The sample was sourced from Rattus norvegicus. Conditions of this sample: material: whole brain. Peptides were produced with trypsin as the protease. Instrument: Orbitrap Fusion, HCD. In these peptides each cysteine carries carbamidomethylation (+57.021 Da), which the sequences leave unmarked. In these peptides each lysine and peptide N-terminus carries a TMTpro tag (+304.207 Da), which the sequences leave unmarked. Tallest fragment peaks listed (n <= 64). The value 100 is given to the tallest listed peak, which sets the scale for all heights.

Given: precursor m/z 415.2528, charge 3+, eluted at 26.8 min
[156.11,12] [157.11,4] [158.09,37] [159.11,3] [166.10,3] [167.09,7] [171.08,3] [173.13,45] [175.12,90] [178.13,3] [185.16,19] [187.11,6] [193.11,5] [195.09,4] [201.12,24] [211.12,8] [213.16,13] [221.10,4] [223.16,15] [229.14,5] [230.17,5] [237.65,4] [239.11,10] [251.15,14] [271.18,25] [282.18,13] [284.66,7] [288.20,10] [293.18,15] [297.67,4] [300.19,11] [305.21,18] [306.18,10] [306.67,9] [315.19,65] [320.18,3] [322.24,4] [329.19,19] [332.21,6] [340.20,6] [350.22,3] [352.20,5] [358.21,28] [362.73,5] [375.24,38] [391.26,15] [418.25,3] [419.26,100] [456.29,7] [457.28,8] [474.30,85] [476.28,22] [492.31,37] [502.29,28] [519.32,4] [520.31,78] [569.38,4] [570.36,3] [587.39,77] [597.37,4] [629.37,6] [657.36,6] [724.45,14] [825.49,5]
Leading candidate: NTHLVSLR [0.99]
Modifications: only the fixed ones; Chemical formula: C48[13C]7H95N15[15N]2O15; Monoisotopic mass: 1242.7369 Da; Error: -0.3 ppm; Intensity explained: 82%; Backbone bonds with an ion: 7 of 7; Taxon: Rattus norvegicus; Residues the ladder does not order: none
Peaks accounted for: {"y1": 175.12, "y2": 288.20, "y3": 375.24, "y4": 474.30, "y4++": 237.65, "y5": 587.39, "y6": 724.45, "y6++": 362.73, "y7": 825.49, "b1": 419.26, "b2": 520.31, "b3": 657.36, "b3++": 329.19, "y1-H2O": 157.11, "y1-NH3": 158.09, "y2-NH3": 271.18, "y3-NH3": 358.21, "y4-H2O": 456.29, "y4-NH3": 457.28, "y4-NH3++": 229.14, "y5-H2O": 569.38, "y5-NH3": 570.36, "b2-H2O": 502.29, "b3-H2O++": 320.18, "a1": 391.26, "a2": 492.31, "a3": 629.37, "internal VS-CO": 159.11, "internal SL-CO": 173.13, "internal LV-CO": 185.16, "internal VS": 187.11, "internal SL": 201.12, "internal TH-CO": 211.12, "internal LV": 213.16, "internal TH-H2O": 221.10, "internal HL-CO": 223.16, "internal TH": 239.11, "internal HL": 251.15, "internal LVS-H2O": 282.18, "internal LVS": 300.19, "internal HLV": 350.22, "internal THL": 352.20, "cleaved tag": 305.21}